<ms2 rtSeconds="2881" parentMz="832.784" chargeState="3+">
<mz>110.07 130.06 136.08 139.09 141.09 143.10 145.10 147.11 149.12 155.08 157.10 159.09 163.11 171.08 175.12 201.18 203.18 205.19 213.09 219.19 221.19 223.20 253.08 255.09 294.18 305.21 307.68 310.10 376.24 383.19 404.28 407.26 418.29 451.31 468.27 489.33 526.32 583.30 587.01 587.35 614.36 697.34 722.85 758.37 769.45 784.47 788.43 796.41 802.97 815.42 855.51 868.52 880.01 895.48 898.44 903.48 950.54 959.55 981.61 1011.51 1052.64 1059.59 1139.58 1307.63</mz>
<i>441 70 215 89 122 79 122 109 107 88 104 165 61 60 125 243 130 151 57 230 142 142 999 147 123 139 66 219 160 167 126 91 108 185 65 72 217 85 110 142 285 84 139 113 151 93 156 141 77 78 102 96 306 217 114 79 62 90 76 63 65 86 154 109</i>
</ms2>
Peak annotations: imm. H (110.07), b5 (895.48), imm. Y (136.08), int. VPDA (383.19), y4 (769.45), b4 (796.41), b10++ (722.85), b11++ (758.37), b9 (1307.63), y5 (868.52), b2 (583.30), b3 (697.34), y6 (981.61), y7 (1052.64), b1 (468.27)
Likeliest peptide: [iTRAQ8plex]-YDNVVPDAEHALVGNK[iTRAQ8plex]F
Conf.: 99%
Modified residues: an iTRAQ 8-plex tag on the N-terminus and an iTRAQ 8-plex tag on K16; Elemental formula: C99[13C]14H174N28[15N]2O33; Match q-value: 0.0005; Measured neutral mass: 2495.330 Da; Termini: one end was not made by the enzyme; Order not fixed by the main ion series: P6-E9, G14-F17

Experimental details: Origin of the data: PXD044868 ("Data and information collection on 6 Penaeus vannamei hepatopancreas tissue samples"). Sample source (organism): Penaeus vannamei. Sample details: material: hepatopancreas; treatment: white spot syndrome virus infection; time: 12 h post infection. The protease used was trypsin. The instrument in this experiment was Q Exactive HF.